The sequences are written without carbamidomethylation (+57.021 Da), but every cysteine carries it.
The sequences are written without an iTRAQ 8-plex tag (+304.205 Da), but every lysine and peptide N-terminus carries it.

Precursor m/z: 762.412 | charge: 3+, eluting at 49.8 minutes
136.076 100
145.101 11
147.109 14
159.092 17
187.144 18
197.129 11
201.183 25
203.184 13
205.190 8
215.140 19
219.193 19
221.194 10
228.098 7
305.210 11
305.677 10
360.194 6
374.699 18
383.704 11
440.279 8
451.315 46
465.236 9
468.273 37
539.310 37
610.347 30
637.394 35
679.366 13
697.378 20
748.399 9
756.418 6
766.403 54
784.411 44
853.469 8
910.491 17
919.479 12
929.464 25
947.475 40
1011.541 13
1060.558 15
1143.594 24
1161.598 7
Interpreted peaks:
451.315: y1+
637.394: y2+
853.469: y4+
910.491: y5+
1011.541: y6+
468.273: b1+
539.310: b2+
610.347: b3+
697.378: b4+
784.411: b5+
947.475: b6+
1060.558: b7+
1161.598: b8+
679.366: b4-H2O+
766.403: b5-H2O+
929.464: b6-H2O+
1143.594: b8-H2O+
440.279: a1+
756.418: a5+
919.479: a6+
136.076: Imm-Y
159.092: Imm-W
305.210: intact tag
Assignment: YAASSYLTLTGSEWK
Estimated confidence: 99%
Mods: only the fixed ones
Chemical formula: C91[13C]14H161N23[15N]2O31
Theoretical neutral mass: 2284.2201 Da
Matched intensity: 74%
Bonds covered: 13 of 14
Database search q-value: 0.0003
Neutral mass: 2284.214 Da
Order not fixed by the main ion series: S12-E13

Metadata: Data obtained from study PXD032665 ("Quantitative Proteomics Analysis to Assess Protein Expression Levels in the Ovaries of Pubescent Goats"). Biological source: Capra hircus. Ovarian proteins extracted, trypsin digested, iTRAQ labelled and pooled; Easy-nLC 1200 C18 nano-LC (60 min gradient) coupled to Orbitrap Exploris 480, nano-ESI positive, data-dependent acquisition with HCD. Conditions of this sample: strain: Anhui white goat; material: ovary; itraq mix: prepubertal and pubertal ovaries. For digestion, trypsin was used.